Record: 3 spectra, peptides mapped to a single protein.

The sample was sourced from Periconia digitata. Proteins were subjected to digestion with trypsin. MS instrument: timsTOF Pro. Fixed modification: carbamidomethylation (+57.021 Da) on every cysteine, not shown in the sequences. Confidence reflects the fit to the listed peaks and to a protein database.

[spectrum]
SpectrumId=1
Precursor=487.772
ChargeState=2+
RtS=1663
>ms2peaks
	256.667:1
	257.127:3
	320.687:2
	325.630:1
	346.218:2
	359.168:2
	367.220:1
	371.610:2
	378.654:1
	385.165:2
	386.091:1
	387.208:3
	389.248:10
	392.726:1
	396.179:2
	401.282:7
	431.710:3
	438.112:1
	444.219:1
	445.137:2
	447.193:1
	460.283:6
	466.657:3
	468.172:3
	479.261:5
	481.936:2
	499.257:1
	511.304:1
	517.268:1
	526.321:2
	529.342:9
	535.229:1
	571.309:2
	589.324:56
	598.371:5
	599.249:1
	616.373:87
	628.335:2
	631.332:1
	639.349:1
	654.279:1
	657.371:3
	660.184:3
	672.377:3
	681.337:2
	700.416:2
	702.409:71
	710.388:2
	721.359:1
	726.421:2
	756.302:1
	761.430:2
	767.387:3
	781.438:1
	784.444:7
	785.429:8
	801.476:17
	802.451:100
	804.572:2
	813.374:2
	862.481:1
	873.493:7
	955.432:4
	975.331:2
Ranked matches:
  TAWSQILR (very strong)
Fragment assignments:
m/z 802.451: y(6)
m/z 616.373: y(5)
m/z 529.342: y(4)
m/z 785.429: y(6)-NH3
m/z 873.493: y(7)
m/z 401.282: y(3)
m/z 784.444: y(6)-H2O
m/z 479.261: p-NH3++
m/z 359.168: b(3)
m/z 392.726: y(6)-H2O++
Probable co-eluting peptide: SSVLEALTR/2 at m/z 488.27, with y(3) 389.248, y(4) 460.283, y(5) 589.324, y(6) 702.409, y(7) 801.476

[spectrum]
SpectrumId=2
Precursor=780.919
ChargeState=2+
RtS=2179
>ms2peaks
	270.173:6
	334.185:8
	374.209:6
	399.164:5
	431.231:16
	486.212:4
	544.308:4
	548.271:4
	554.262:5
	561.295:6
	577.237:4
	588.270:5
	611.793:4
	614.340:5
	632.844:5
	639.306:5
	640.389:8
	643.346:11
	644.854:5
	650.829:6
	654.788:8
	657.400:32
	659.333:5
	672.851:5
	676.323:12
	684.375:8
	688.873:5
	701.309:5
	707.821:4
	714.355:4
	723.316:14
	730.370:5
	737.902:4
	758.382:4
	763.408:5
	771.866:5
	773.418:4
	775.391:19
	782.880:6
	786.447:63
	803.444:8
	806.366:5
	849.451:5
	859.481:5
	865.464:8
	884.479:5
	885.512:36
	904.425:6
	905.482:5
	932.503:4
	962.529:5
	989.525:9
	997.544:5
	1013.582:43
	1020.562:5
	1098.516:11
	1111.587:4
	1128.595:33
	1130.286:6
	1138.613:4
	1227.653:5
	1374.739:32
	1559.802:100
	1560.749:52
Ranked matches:
  SVFVDQVELLANAR (very strong)
Fragment assignments:
m/z 786.447: y(7)
m/z 1013.582: y(9)
m/z 885.512: y(8)
m/z 1128.595: y(10)
m/z 657.400: y(6)
m/z 1374.739: y(12)
m/z 775.391: b(7)
m/z 431.231: y(4)
m/z 676.323: b(6)
m/z 640.389: y(6)-NH3
m/z 904.425: b(8)
m/z 614.340: y(11)++
m/z 1227.653: y(11)
m/z 1111.587: y(10)-NH3
m/z 544.308: y(5)
m/z 758.382: b(7)-NH3
m/z 548.271: b(5)

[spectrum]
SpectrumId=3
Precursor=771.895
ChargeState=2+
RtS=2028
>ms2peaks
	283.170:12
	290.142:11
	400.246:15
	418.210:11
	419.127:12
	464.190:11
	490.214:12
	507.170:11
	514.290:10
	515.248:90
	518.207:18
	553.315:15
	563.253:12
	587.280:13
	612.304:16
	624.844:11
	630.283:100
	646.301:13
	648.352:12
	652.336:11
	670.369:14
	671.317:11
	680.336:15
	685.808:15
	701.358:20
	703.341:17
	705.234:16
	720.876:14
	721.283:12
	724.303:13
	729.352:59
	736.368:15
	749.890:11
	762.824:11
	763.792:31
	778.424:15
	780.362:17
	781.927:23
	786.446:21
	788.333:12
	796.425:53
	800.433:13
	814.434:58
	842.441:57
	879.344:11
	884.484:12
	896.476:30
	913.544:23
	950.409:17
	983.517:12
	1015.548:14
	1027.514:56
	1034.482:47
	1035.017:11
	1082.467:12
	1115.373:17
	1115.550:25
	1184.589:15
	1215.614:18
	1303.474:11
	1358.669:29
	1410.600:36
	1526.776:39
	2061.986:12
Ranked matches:
  AIGSVSWIVDPENR (very strong)
Fragment assignments:
m/z 630.283: y(5)
m/z 515.248: y(4)
m/z 729.352: y(6)
m/z 814.434: b(8)
m/z 842.441: y(7)
m/z 796.425: b(8)-H2O
m/z 1358.669: y(12)
m/z 1115.550: y(9)
m/z 786.446: a(8)
m/z 701.358: b(7)
m/z 736.368: y(13)++
m/z 671.317: y(12)-NH3++
m/z 418.210: y(3)

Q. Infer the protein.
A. Carrier domain-containing protein (PDIGIT_LOCUS15739, A0A9W4XVL8).